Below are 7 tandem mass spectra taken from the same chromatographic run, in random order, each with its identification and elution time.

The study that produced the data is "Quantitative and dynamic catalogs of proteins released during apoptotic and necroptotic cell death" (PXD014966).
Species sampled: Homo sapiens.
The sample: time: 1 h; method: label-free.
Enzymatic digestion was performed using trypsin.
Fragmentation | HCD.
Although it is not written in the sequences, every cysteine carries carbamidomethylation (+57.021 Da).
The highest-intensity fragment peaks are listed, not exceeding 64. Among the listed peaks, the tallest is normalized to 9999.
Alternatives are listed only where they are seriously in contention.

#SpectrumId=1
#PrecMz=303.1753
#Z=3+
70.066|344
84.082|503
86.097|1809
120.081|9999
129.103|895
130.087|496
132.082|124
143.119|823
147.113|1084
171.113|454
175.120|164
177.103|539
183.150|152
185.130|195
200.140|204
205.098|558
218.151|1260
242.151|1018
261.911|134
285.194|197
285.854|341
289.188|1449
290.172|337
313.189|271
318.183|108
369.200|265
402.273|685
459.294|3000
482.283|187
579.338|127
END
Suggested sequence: GLASPLGHR
Conf.: high
Identified fragments: imm. P 70.066; imm. L/I 86.097; a2 143.119; b2 171.113; y1 175.120; b3 242.151; y5++ 290.172; y3 369.200; y4 482.283; y5 579.338
RT (min): 27.8

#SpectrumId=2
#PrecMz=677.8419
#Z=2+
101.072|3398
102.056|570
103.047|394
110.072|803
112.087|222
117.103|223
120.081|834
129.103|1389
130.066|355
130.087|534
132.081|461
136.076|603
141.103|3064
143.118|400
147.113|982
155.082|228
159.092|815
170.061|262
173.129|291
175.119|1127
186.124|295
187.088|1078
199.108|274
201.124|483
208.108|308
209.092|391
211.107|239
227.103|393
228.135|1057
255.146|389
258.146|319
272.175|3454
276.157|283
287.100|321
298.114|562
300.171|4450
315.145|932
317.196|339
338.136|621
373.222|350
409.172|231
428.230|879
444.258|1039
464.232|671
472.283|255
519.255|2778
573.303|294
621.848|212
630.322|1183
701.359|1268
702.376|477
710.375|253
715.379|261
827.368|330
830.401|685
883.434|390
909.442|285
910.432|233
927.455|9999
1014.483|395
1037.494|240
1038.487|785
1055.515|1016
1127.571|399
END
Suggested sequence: LWQPEAGEATPR
Conf.: high
Identified fragments: imm. Q 101.072; imm. E 102.056; imm. R-NH3 112.087; imm. W 159.092; y1 175.119; int TP 199.108; int PE-H2O 209.092; int PE 227.103; y2-NH3 255.146; y2 272.175; b2 300.171; int WQ 315.145; y3 373.222; b3 428.230; y4 444.258; y9++ 464.232; y10-H2O++ 519.255; y5 573.303; y6 630.322; y7 701.359; y8 830.401; y9-H2O 909.442; y9-NH3 910.432; y9 927.455; y10-H2O 1037.494; y10-NH3 1038.487; y10 1055.515
RT (min): 45.3

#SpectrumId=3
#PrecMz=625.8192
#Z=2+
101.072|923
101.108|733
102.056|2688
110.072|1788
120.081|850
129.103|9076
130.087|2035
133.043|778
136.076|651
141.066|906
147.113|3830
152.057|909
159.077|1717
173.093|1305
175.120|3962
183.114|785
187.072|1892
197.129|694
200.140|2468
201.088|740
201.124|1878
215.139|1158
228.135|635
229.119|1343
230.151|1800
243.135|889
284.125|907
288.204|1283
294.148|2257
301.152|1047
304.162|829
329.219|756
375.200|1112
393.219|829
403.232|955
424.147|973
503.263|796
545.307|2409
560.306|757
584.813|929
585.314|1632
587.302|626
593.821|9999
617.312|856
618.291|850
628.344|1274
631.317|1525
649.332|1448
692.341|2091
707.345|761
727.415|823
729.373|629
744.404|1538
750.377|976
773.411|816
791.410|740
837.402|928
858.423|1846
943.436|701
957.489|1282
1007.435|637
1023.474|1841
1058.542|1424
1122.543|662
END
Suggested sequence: KGDLSVEEVM(ox)K
Conf.: high
Identified fragments: a1 101.108; imm. E 102.056; y1-H2O 129.103; y1-NH3 130.087; y1 147.113; y2-CH4SO 230.151; b3-NH3 284.125; y2 294.148; b3 301.152; y3-CH4SO 329.219; y3 393.219; y5-CH4SO 587.302; p-CH4SO++ 593.821; p-NH3++ 617.312; b7 729.373; y6 750.377; y7-CH4SO 773.411; y7 837.402; b8 858.423; b9 957.489; y10-CH4SO 1058.542; y10 1122.543
Probable co-eluting peptide: AECM(ox)LQQAER/2 at m/z 626.28, with y1 175.120; b2 201.088; y2 304.162; y3 375.200; y4 503.263; y5 631.317; y6 744.404
RT (min): 27.5

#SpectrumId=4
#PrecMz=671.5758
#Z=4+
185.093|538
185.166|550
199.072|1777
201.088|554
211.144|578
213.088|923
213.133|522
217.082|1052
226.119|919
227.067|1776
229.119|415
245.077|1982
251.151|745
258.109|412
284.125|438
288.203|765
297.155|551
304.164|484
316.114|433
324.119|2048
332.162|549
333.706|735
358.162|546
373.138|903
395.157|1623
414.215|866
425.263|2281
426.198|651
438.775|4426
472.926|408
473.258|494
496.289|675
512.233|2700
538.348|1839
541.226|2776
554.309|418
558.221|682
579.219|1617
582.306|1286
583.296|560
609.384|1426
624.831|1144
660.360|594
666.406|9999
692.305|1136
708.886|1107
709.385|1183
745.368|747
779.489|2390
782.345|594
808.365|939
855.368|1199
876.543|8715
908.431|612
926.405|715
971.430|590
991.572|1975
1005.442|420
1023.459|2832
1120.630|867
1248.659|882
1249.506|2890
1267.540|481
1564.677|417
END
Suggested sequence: EDPAYLHYYDPAGAEDPLGAIHLR
Conf.: high
Identified fragments: int DP-CO 185.093; int AE 201.088; int PL 211.144; int DP 213.088; y3++ 213.133; a2 217.082; int PAG 226.119; b2-H2O 227.067; b2 245.077; int LH 251.151; int GAE 258.109; int DPA 284.125; y2 288.203; int PAGA 297.155; int AED 316.114; b3-H2O 324.119; int PAY 332.162; y6++ 333.706; int GAED 373.138; b4-H2O 395.157; int YLH 414.215; y3 425.263; int PAGAE 426.198; y8++ 438.775; y14+++ 472.926; y14+++ isotope 473.258; y9++ 496.289; y4 538.348; int PAGAED 541.226; b5-H2O 558.221; int HYYD 579.219; int PAYLH 582.306; y5 609.384; y13++ 660.360; y6 666.406; y14++ 708.886; y14++ isotope 709.385; int PAYLHY 745.368; y7 779.489; b14++ 782.345; b7-H2O 808.365; y8 876.543; b8-H2O 971.430; y9 991.572; b10 1267.540
RT (min): 86.4

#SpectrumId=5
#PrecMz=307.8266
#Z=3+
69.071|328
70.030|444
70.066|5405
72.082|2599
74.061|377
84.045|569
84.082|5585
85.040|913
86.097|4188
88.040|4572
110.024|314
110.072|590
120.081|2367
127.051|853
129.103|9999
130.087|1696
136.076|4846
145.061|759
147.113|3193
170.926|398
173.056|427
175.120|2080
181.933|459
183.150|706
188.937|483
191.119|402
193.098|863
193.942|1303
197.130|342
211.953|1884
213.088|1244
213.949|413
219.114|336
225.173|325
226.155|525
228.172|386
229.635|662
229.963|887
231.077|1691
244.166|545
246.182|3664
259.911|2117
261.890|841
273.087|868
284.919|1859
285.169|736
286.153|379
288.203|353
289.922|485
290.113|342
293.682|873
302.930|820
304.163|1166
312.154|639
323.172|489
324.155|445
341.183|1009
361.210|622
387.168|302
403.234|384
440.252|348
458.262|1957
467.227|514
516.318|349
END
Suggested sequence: DGYKPDVK
Conf.: high
Identified fragments: imm. P 70.066; imm. V 72.082; y1++ 74.061; imm. K-NH3 84.082; a1 88.040; y1-H2O 129.103; y1-NH3 130.087; imm. Y 136.076; a2 145.061; y1 147.113; b2 173.056; y2-H2O 228.172; y4++ 229.635; y2 246.182; y5-NH3++ 285.169; y5++ 293.682; int PDV 312.154; int KPD 341.183; y3 361.210; y4-H2O 440.252; y4 458.262
RT (min): 16.0

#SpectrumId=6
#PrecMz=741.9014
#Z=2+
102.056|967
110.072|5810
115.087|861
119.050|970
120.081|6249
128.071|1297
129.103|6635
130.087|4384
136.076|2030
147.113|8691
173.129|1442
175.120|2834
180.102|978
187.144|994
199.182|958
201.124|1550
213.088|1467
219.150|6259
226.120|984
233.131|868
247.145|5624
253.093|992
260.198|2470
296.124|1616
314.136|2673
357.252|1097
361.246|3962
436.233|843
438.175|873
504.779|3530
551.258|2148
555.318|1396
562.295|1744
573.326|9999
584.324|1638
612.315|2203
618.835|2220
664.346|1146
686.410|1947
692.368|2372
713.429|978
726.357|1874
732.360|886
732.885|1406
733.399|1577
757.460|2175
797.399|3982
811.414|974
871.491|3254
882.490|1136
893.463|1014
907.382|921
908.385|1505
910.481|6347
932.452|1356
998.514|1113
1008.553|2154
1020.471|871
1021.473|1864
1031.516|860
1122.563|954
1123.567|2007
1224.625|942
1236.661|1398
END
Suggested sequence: VFLDHNALPDTLK
Conf.: high
Identified fragments: imm. H 110.072; imm. F 120.081; y1-H2O 129.103; y1-NH3 130.087; y1 147.113; int PD 213.088; a2 219.150; b2 247.145; int DH 253.093; y2 260.198; int PDT-H2O 296.124; int PDT 314.136; y3 361.246; int HNAL 436.233; int DHNA 438.175; y9++ 504.779; y5-H2O 555.318; y10++ 562.295; y5 573.326; a5 584.324; b5 612.315; y11++ 618.835; y6 686.410; y12++ 692.368; b6 726.357; b7 797.399; y8 871.491; a8 882.490; b8-NH3 893.463; b8 910.481; y9 1008.553; b10 1122.563; y11 1236.661
RT (min): 62.3

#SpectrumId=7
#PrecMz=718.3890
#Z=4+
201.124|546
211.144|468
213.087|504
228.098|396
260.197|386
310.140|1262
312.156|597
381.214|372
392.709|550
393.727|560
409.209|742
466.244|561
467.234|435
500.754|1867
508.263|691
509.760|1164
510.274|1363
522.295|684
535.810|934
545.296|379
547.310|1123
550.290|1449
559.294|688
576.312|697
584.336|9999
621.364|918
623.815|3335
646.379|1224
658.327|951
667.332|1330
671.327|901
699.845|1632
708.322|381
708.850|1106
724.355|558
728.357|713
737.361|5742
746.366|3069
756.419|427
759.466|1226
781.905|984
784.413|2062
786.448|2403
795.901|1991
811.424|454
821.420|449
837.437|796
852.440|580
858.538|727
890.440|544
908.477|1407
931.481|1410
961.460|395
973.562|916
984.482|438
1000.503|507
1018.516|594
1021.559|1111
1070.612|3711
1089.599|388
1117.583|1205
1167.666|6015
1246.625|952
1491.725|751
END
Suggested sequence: VRDHYIFSVESTGVLPPDVLVSEAIK
Conf.: high
Identified fragments: int LP 211.144; int PD 213.087; y2 260.197; int PPD 310.140; int PDV 312.156; b6++ 392.709; int PPDV 409.209; b7++ 466.244; b8-H2O++ 500.754; b4 508.263; b8++ 509.760; int PPDVL 522.295; y10++ 535.810; y5 547.310; b9-H2O++ 550.290; b9++ 559.294; y11++ 584.336; int PPDVLV 621.364; b10++ 623.815; y6 646.379; b11-H2O++ 658.327; b11++ 667.332; b5 671.327; b12-H2O++ 708.850; b13-H2O++ 737.361; b13++ 746.366; a6 756.419; y7 759.466; b6 784.413; b14++ 795.901; b15++ 852.440; y8 858.538; b7 931.481; y9 973.562; b8-H2O 1000.503; b8 1018.516; y10 1070.612; b9 1117.583; y11 1167.666; b10 1246.625; b13 1491.725
RT (min): 96.7